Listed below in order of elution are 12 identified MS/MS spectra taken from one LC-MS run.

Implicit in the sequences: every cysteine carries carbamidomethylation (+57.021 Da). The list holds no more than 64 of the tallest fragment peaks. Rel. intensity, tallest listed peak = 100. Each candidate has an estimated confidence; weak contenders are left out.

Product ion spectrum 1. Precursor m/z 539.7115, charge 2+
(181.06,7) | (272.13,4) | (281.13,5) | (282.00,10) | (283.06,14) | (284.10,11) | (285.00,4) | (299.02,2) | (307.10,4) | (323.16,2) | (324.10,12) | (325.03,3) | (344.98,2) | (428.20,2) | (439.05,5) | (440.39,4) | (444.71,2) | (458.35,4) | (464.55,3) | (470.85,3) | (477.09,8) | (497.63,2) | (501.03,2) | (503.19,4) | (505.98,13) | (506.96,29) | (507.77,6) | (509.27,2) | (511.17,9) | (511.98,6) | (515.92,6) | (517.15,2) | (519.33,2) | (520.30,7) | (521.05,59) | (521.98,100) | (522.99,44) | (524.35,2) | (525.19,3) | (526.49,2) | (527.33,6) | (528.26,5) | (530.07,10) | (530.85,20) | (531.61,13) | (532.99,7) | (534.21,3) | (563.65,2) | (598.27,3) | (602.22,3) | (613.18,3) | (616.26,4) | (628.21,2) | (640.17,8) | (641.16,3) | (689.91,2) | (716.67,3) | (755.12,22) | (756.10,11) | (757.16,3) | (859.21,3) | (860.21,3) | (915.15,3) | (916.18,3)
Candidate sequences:
1. YCDYTNDK (confidence 90%)
Elemental formula: C45H63N11O18S
Precursor error: +1.0 ppm
Annotation: b2 324.10; b3 439.05; y4 477.09; p-H2O++ 530.85; b4 602.22; y5 640.17; y5 iso1 641.16; y6 755.12; y6 iso1 756.10

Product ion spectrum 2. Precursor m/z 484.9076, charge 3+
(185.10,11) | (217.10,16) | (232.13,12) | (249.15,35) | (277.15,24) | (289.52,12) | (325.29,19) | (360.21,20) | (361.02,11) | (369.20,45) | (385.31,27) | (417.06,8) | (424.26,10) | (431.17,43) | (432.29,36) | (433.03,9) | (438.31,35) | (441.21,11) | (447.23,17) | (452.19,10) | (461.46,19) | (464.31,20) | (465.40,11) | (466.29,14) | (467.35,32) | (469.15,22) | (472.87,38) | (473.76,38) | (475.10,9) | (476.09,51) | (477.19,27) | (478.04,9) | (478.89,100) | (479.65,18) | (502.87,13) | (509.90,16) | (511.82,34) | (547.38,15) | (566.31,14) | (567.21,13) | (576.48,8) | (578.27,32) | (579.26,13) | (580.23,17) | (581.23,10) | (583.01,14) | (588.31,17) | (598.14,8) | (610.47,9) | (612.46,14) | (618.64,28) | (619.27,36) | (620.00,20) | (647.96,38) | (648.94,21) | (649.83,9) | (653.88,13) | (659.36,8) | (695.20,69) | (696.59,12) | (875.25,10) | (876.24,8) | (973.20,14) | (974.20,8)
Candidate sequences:
1. SEASKETAAFANAR (confidence 99%)
Elemental formula: C60H97N19O23
Precursor error: +0.3 ppm
Annotation: b2 217.10; y6++ 325.29; y3 360.21; y4 431.17; b9++ 438.31; y9++ 476.09; p-H2O+++ 478.89; b10++ 511.82; b11++ 547.38; y5 578.27; y5 iso1 579.26; y12++ 619.27; b9 875.25

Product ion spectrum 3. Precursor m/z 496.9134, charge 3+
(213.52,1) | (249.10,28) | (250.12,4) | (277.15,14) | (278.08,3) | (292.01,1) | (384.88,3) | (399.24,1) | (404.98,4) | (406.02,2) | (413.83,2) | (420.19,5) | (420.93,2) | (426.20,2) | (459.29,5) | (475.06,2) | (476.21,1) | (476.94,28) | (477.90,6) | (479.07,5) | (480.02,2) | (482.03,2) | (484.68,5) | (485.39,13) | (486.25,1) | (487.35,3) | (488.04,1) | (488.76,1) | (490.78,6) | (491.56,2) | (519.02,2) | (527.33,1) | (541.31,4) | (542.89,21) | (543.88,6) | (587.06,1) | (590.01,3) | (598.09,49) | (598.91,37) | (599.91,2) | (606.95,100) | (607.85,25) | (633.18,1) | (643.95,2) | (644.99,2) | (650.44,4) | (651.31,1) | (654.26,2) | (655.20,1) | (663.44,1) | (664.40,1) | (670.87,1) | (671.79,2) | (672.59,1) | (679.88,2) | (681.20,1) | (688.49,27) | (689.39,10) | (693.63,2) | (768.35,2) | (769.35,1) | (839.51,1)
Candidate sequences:
1. LYQNMANLDHAAK (confidence 99%)
Elemental formula: C64H101N19O20S
Precursor error: -0.5 ppm
Annotation: a2 249.10; b2 277.15; y7++ 384.88; y8++ 420.19; y9-H2O++ 476.94; y5 541.31; y10++ 542.89; y11-H2O++ 598.09; y11++ 606.95; b5 650.44; b5 iso1 651.31; y6 654.26; b12++ 671.79; y12++ 688.49; y7 768.35; y7 iso1 769.35

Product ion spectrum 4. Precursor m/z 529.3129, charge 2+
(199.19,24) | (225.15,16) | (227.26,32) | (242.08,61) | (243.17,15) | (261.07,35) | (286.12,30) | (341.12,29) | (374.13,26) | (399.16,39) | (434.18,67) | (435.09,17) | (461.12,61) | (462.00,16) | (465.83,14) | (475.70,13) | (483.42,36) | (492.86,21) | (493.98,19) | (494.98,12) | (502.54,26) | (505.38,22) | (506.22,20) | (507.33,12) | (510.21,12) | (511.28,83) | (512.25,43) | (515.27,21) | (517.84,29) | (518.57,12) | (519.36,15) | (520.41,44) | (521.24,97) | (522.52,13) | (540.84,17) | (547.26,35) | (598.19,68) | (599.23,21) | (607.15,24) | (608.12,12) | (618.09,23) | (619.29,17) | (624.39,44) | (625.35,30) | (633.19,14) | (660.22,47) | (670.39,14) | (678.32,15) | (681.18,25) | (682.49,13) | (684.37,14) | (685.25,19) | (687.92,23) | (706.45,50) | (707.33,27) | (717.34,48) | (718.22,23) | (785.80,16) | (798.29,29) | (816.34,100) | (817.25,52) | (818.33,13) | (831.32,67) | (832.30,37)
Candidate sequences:
1. LQVGLLGMAR (confidence 99%)
Elemental formula: C46H84N14O12S
Precursor error: -0.1 ppm
Annotation: b2-NH3 225.15; b2 242.08; b3 341.12; y4 434.18; y4 iso1 435.09; b5 511.28; p-H2O++ 520.41; y5 547.26; b6 624.39; y6 660.22; y7 717.34; y7 iso1 718.22; y8 816.34; y8 iso1 817.25

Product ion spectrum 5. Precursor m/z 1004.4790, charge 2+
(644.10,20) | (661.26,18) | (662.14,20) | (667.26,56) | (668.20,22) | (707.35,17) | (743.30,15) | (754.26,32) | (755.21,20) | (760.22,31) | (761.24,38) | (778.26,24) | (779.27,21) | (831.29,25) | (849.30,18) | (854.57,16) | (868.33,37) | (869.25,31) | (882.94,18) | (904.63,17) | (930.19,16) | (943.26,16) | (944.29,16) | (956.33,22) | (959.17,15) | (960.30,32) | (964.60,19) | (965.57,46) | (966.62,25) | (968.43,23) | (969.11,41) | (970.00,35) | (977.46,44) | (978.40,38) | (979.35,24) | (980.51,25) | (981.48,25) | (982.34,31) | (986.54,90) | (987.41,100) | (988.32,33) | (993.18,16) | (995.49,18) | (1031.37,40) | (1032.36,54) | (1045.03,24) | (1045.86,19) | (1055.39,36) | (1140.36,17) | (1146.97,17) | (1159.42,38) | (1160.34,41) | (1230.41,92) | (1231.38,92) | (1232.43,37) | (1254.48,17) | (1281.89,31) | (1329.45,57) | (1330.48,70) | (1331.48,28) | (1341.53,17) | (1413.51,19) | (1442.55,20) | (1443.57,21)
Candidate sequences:
1. GSGSNYIVAQYNSPFEFK (confidence 90%)
Elemental formula: C92H130N22O29
Precursor error: +3.0 ppm
Annotation: b7-H2O 661.26; b7-NH3 662.14; y5 667.26; y5 iso1 668.20; y6 754.26; b8-H2O 760.22; b8-NH3 761.24; b8 778.26; b9-H2O 831.29; b9 849.30; y7 868.33; b10 977.46; p-H2O++ 995.49; y8 1031.37; b11 1140.36; y9 1159.42; y10 1230.41; b12 1254.48; y11 1329.45; b13 1341.53; y12 1442.55; y12 iso1 1443.57

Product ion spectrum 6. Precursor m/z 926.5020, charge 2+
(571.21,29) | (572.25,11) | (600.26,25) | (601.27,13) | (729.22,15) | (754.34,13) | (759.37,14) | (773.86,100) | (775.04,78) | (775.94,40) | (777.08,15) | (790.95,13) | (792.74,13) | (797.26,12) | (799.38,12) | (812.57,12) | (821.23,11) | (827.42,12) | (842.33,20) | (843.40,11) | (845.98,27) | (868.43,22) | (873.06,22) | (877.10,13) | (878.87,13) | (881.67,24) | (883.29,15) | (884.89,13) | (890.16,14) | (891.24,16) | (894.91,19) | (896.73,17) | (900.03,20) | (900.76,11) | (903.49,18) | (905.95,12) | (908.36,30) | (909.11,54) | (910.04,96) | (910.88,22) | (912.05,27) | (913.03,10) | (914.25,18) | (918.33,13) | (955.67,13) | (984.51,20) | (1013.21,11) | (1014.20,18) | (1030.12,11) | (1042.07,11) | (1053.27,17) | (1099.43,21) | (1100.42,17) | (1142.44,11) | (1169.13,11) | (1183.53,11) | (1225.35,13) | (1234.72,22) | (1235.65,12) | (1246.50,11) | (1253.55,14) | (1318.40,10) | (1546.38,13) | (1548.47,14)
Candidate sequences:
1. AVVGNASAGADAALIDALPR (confidence 90%)
Elemental formula: C79H134N24O27
Precursor error: +2.4 ppm
Annotation: y5 571.21; y5 iso1 572.25; y7 797.26; y8 868.43; b12 984.51; y13 1253.55

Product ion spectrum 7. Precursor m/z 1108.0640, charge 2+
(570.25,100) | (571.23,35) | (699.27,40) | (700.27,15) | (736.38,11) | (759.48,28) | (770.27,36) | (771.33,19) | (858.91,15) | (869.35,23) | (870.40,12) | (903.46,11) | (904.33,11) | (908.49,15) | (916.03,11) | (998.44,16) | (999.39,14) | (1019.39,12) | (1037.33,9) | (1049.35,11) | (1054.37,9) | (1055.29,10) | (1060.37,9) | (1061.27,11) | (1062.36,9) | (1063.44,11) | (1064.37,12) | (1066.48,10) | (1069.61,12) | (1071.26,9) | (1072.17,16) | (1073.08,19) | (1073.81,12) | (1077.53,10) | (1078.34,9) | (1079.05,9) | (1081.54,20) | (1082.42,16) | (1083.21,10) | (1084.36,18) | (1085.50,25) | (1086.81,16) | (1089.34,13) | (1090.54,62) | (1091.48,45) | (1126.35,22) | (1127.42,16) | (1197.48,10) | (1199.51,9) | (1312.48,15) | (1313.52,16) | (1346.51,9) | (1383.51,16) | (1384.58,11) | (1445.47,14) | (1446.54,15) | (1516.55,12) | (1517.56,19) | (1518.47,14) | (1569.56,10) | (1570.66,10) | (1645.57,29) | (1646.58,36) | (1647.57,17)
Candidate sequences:
1. FVSQLAWADAGAEVAEPQVAR (confidence 99%)
Elemental formula: C99H151N27O31
Precursor error: +2.9 ppm
Annotation: y5 570.25; y5 iso1 571.23; y6 699.27; y6 iso1 700.27; y7 770.27; y7 iso1 771.33; y8 869.35; y8 iso1 870.40; b8 903.46; y9 998.44; b10 1089.34; y11 1126.35; y11 iso1 1127.42; y12 1197.48; b12-H2O 1199.51; y13 1312.48; b13 1346.51; y14 1383.51; y14 iso1 1384.58; b14 1445.47; b14 iso1 1446.54; b15 1516.55; y15 1569.56; y15 iso1 1570.66; b16 1645.57; b16 iso1 1646.58

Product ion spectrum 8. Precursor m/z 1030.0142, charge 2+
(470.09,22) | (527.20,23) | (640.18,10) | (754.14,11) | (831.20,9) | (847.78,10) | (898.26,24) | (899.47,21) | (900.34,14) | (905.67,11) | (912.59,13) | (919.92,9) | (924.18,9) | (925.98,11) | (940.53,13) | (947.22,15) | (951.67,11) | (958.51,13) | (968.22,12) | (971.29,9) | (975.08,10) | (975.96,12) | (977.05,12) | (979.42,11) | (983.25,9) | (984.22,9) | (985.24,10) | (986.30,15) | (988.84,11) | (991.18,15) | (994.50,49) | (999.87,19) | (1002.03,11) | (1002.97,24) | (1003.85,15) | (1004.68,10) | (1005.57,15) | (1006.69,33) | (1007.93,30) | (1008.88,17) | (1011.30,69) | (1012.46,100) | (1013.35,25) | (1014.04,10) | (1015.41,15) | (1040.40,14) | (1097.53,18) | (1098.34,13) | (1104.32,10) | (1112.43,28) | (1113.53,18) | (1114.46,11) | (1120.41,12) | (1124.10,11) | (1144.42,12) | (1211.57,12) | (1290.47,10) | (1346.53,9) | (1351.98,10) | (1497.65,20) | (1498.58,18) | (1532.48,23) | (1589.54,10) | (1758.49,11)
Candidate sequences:
1. FSDVLGDNVTIEEIGPPEK (confidence 99%)
Elemental formula: C91H143N21O33
Precursor error: -0.9 ppm
Annotation: y4 470.09; y5 527.20; y6 640.18; b8-NH3 831.20; y8 898.26; b9 947.22; y9 1011.30; y10 1112.43; y10 iso1 1113.53; b11-NH3 1144.42; y11 1211.57; b12 1290.47; y14 1497.65; y14 iso1 1498.58; b14 1532.48; b15 1589.54

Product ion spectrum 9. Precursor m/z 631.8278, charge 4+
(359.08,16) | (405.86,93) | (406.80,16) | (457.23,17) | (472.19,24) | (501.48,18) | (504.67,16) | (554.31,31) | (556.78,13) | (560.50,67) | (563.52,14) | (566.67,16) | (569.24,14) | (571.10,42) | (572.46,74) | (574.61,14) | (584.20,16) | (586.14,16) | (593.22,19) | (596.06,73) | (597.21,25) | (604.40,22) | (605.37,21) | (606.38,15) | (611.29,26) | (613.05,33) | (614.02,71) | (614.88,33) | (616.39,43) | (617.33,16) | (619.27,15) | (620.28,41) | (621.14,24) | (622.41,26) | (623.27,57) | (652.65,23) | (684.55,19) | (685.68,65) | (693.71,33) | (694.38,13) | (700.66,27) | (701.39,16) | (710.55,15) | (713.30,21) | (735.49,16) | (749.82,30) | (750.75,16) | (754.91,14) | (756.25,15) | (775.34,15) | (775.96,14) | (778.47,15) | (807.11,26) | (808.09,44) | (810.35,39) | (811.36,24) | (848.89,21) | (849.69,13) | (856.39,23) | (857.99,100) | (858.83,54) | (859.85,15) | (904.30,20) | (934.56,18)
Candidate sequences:
1. YADHHGFPIVTFIDTPGALPDLK (confidence 90%)
Elemental formula: C119H174N28O33
Precursor error: +0.9 ppm
Annotation: y4 472.19; b10++ 569.24; b15+++ 572.46; b11++ 620.28; b12++ 693.71; y13++ 694.38; y7 713.30; y8 810.35; y8 iso1 811.36; y16++ or b15-H2O++ 848.89; b15++ 857.99

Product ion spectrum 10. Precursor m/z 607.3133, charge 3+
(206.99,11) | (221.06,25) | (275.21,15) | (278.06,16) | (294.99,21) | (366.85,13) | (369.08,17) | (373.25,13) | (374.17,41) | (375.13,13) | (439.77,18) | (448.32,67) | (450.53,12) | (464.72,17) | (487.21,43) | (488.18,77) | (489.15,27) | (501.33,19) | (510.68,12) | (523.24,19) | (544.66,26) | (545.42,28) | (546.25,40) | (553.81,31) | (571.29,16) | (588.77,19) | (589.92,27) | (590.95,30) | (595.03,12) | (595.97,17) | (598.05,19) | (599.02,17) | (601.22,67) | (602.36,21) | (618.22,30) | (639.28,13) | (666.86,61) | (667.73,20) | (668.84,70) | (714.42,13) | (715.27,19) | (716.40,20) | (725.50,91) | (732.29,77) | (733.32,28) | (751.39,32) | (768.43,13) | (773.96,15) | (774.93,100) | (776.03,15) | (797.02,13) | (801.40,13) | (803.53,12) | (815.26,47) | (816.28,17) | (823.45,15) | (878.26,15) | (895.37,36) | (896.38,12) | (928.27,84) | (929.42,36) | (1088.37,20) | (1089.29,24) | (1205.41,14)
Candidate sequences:
1. APEYLAMNESLLDVVR (confidence 90%)
Elemental formula: C80H130N20O26S
Precursor error: -0.3 ppm
Annotation: y3 373.25; y4 488.18; y4 iso1 489.15; b9-H2O++ 501.33; b9++ 510.68; y9++ 523.24; b10++ 553.81; y10++ 588.77; y5 601.22; y5 iso1 602.36; b12++ 666.86; y6 714.42; b14++ 773.96; y7 801.40; b15++ 823.45

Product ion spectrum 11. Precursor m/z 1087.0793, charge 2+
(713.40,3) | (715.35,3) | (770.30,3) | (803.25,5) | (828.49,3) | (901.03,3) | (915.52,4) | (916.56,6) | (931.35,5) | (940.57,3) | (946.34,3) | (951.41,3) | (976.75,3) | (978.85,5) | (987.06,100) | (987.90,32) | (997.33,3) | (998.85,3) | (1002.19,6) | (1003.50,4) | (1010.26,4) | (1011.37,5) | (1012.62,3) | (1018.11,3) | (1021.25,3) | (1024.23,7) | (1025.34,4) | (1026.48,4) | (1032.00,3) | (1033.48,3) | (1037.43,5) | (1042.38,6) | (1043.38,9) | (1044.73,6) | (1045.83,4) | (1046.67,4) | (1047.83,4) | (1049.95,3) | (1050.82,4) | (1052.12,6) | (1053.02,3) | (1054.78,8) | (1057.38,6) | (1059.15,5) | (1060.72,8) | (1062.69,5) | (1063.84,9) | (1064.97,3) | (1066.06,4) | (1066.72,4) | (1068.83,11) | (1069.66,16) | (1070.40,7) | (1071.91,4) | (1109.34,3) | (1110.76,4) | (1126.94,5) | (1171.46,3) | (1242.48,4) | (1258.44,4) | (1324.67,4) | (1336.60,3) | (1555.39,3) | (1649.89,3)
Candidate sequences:
1. AIEIFEDIAQQSLNNNLLK (confidence 90%)
Elemental formula: C96H157N25O32
Precursor error: +0.6 ppm
Annotation: y6 715.35; y7 828.49; y8 915.52; b8 931.35; y9 1043.38; y10 1171.46; y11 1242.48; b11 1258.44

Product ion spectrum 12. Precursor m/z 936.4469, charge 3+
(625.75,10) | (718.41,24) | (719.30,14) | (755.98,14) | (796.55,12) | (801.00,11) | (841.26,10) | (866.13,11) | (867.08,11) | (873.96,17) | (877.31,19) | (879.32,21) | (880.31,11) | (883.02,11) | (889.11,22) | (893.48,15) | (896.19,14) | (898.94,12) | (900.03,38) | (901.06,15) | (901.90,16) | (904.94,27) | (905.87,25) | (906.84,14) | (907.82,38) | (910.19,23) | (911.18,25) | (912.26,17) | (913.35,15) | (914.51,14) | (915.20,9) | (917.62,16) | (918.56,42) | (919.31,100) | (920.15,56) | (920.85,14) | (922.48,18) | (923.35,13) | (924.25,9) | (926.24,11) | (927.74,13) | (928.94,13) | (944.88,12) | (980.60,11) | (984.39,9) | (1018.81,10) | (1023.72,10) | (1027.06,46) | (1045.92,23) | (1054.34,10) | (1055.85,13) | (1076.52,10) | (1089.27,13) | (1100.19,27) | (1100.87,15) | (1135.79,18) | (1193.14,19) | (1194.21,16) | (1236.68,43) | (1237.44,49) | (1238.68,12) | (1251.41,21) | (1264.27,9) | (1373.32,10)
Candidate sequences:
1. DGYSDAFFQDLLGKPVDQLWSDYK (confidence 90%)
Elemental formula: C130H183N29O41
Precursor error: +2.2 ppm
Annotation: y12++ 718.41; y15++ 889.11; y8 1054.34; b19++ 1055.85; y18++ 1100.19; y19++ 1135.79; y20++ 1193.14; y21++ 1236.68

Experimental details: Proteolysis: trypsin. Fragment ions were generated by CID. Fragment m/z values are accurate only to about 0.5.